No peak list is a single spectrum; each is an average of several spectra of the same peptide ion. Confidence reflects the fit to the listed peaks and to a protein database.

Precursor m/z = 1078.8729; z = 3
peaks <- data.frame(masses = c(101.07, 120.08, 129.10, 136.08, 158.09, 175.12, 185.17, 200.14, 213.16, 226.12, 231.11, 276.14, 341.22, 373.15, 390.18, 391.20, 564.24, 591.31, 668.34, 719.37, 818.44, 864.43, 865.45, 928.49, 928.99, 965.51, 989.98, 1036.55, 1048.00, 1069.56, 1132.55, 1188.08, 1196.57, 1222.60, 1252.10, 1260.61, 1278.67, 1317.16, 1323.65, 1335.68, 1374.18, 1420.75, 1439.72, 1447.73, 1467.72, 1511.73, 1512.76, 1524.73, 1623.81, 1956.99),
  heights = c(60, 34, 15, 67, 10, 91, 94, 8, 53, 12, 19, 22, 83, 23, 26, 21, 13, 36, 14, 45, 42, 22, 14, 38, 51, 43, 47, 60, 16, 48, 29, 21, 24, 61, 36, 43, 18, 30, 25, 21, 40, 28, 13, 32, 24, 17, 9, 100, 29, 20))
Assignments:
  101.07 Imm-Q
  120.08 Imm-F
  136.08 Imm-Y
  158.09 y1-NH3
  175.12 y1
  185.17 a2
  213.16 b2
  276.14 QF internal
  341.22 b3
  390.18 QFN internal
  391.20 y3
  591.31 y5
  719.37 y6
  818.44 y7
  965.51 y8
  1036.55 y9
  1132.55 y22++
  1188.08 y23-NH3++
  1196.57 y23++
  1222.60 y11
  1252.10 y24-NH3++
  1260.61 y24++
  1278.67 b11
  1317.16 y25++
  1323.65 y12
  1335.68 b12
  1374.18 y26++
  1447.73 y27++
  1467.72 y14
  1511.73 y28++
  1524.73 y15
  1623.81 y16
  1956.99 y19
Likeliest peptide: LVQFNIQQGIDGLYVGGSTGEAFVQSLSER with a sodium ion in place of a proton (+21.982 Da) (unlocalised)
Certainty: 0.99

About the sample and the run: The specimen is from Escherichia coli. The peptide ions were fragmented by HCD.